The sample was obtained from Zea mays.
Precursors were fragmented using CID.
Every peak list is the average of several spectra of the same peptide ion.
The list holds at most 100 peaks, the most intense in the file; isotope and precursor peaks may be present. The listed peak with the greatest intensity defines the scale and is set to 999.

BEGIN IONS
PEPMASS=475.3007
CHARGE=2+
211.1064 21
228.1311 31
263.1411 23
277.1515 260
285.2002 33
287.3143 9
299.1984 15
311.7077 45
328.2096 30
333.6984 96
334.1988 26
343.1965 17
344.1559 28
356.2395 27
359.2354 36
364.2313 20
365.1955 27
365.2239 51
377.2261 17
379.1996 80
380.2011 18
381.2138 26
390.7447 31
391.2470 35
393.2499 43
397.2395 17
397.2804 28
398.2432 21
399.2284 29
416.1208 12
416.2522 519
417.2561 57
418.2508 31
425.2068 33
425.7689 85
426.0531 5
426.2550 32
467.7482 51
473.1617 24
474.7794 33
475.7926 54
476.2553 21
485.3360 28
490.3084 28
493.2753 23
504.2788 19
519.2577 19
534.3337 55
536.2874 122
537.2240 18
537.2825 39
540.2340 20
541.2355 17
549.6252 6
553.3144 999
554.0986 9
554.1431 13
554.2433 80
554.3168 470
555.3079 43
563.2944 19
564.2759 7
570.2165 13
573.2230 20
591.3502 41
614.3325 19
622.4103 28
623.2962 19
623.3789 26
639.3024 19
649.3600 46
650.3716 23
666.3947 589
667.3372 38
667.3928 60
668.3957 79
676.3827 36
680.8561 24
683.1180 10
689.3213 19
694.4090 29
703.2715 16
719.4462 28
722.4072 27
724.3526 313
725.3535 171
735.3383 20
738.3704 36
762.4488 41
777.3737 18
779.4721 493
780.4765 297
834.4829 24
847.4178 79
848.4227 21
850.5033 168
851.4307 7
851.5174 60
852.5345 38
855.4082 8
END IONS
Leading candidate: VAIIHGLAR (0.99)
Modifications: none
Formula: C43H76N14O10
Theoretical neutral mass: 948.5869 Da
Share of listed intensity explained: 61%
Bonds covered: 6 of 8
Order not fixed by the main ion series: L7-R9
Annotation: 277.15 is y5²⁺, 333.70 is y6²⁺, 334.20 is y6²⁺ M+1, 359.24 is y3, 364.23 is internal IIH, 379.20 is internal HGLA, 380.20 is internal HGLA M+1, 397.28 is b4, 398.24 is y4-H2O, 399.23 is y4-NH3, 416.25 is y4, 417.26 is y4 M+1, 425.77 is y8²⁺, 534.33 is b5, 536.29 is y5-NH3, 537.28 is y5-NH3 M+1, 553.31 is y5, 591.35 is b6, 649.36 is y6-NH3, 650.37 is y6-NH3 M+1, 666.39 is y6, 667.39 is y6 M+1, 762.45 is y7-NH3, 779.47 is y7, 780.48 is y7 M+1, 850.50 is y8, 851.52 is y8 M+1, 852.53 is y8 M+2